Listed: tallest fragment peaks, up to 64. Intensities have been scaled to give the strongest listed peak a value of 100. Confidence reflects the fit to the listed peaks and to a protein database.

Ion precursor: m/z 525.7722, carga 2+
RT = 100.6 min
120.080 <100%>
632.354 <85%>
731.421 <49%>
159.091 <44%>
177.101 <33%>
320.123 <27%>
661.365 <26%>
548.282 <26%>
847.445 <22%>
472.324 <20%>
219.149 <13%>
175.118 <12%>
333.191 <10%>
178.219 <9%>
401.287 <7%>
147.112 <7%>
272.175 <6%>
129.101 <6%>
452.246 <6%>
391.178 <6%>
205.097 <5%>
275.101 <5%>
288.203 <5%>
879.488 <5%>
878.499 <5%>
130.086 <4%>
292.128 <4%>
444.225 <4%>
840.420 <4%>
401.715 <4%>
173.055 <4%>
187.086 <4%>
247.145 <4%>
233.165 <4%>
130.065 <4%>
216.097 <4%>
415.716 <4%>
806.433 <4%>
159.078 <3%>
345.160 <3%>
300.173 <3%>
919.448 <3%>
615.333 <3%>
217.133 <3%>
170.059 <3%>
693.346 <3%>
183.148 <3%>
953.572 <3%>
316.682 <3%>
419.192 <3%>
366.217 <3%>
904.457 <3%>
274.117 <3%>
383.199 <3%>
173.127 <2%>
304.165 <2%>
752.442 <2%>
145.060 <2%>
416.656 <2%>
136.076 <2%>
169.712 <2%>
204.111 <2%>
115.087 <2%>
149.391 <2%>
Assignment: DGFVC(+57.02)ALLR
Assignment confidence: high
Formula: C46H75N13O13S
Calculated mass: 1049.5328 Da
Intensity explained: 54%
Cleavages seen: 7 of 8
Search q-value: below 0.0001
Order not shown by the fragments: D1-G2
Marked peaks:
| m/z | ion |
|---|---|
| 120.08 | imm. F |
| 145.06 | a2 |
| 173.06 | b2 |
| 175.12 | y1 |
| 219.15 | internal FV-CO |
| 247.15 | internal FV |
| 288.20 | y2 |
| 292.13 | a3 |
| 304.17 | internal GFV |
| 316.68 | y5^2 |
| 320.12 | b3 |
| 345.16 | internal C(+57.02)AL |
| 366.22 | y6^2 |
| 401.29 | y3 |
| 419.19 | b4 |
| 444.23 | internal VC(+57.02)AL |
| 472.32 | y4 |
| 615.33 | y5-NH3 |
| 632.35 | y5 |
| 731.42 | y6 |
| 878.50 | y7 |
Probably mixed in: GFWLSQWK, 2+, precursor 526.27. Ions: y1 147.11, b2 205.10, y2 333.19, b3 391.18, y4 548.28, y5 661.37, y6 847.45

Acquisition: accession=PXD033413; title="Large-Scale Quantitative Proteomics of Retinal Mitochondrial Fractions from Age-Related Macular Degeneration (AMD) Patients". Organism(s): Homo sapiens. Sample details: material: retinal pigment epithelium, organelle-enriched fraction; clinical group: no AMD (Minnesota Grading System stage 1). The peptides come from proteins digested with trypsin. Recorded on Orbitrap Fusion Lumos.